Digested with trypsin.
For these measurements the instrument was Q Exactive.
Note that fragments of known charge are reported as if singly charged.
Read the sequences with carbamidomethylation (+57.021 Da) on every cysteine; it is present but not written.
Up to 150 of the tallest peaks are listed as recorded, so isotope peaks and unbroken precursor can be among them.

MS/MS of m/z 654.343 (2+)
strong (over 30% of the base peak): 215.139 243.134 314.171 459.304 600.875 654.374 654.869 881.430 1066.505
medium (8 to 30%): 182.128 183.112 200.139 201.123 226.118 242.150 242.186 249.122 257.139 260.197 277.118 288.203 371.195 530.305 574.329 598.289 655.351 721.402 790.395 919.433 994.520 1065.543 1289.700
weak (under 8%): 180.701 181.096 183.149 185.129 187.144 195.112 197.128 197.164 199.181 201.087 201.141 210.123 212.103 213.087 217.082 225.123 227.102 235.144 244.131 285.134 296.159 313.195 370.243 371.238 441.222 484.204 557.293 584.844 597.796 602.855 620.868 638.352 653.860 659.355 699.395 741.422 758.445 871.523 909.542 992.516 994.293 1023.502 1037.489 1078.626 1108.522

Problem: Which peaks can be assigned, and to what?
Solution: 881.430 = y7 | 243.134 = b2 | 459.304 = y4 | 215.139 = a2 | 314.171 = b3 | 1065.543 = y9 | 721.402 = y6 | 994.520 = y8 | 574.329 = y5 | 225.123 = b2-H2O | 597.796 = y10++ | 557.293 = y5-NH3 | 441.222 = y7++ | 296.159 = b3-H2O

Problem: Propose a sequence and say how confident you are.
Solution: LEALCFDGVKR
Estimated confidence: 99%
Could also be: none